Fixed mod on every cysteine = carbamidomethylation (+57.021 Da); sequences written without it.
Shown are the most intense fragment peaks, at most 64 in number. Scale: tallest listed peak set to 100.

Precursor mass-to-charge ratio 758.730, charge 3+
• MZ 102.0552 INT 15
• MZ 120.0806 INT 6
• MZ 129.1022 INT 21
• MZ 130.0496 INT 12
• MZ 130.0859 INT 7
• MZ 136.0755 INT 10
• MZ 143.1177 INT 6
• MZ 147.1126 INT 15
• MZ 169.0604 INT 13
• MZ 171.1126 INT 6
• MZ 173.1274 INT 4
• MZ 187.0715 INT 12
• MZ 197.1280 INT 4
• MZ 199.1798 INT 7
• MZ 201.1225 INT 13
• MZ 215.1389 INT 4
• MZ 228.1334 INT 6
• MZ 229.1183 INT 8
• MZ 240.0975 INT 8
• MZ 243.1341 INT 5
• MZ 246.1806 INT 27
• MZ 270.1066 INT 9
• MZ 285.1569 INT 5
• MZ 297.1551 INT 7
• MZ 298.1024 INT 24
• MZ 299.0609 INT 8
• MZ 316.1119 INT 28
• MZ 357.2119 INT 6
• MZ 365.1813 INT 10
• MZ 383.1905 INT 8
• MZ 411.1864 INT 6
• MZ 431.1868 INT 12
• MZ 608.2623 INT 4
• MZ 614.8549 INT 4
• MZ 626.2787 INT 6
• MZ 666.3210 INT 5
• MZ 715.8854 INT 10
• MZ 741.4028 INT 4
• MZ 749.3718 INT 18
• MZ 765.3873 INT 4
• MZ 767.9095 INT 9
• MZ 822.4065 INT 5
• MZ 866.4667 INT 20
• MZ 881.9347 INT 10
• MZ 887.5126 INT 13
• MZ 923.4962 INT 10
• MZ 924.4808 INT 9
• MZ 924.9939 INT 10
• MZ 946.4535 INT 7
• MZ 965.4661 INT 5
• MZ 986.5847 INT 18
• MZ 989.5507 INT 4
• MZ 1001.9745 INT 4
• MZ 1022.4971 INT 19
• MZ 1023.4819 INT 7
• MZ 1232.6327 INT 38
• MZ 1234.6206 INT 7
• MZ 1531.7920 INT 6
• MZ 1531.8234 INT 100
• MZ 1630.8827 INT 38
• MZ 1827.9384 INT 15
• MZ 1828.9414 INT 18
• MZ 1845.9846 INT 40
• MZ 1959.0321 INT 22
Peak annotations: y1 +K = 147.1126, y2 +V = 246.1806, y8 = 887.5126, y9 +V = 986.5847, y11^2+ +EI = 614.8549, y13^2+ +SD = 715.8854, y14 +T = 1531.8234, y15 +V = 1630.8827, y16^2+ +T = 866.4667, y17 +N = 1845.9846, y17^2+ = 923.4962, y18 +I = 1959.0321, b2 +EG = 187.0715, b3 +E = 316.1119, y1-H2O = 129.1022, y1-NH3 = 130.0859, y3-H2O = 357.2119, y7-H2O = 741.4028, y17-H2O = 1827.9384, y17-NH3 = 1828.9414, b2-H2O = 169.0604, b3-H2O = 298.1024, b4-H2O = 411.1864, b6-H2O = 626.2787, b14-H2O^2+ = 749.3718, a1 = 102.0552, internal-TV-CO = 173.1274, internal-TV = 201.1225, internal-EI-CO = 215.1389, internal-IN = 228.1334, internal-DI = 229.1183, internal-EI = 243.1341
Ranked matches:
1. EGEINTVTSDEIVKGDIVEVK | 99%
Chemical formula: C97H164N24O38
Calculated monoisotopic mass: 2273.1638 Da
Intensity explained: 67%
Cleavages seen: 12 of 20
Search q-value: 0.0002

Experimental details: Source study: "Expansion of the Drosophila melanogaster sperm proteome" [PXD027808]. Sample source (organism): Drosophila melanogaster. Recorded for this sample: strain: w1118; material: sperm from seminal vesicles; time: 7 days old; medium: cornmeal medium. The sample was digested using trypsin. The experiment used Q Exactive as its mass spectrometer.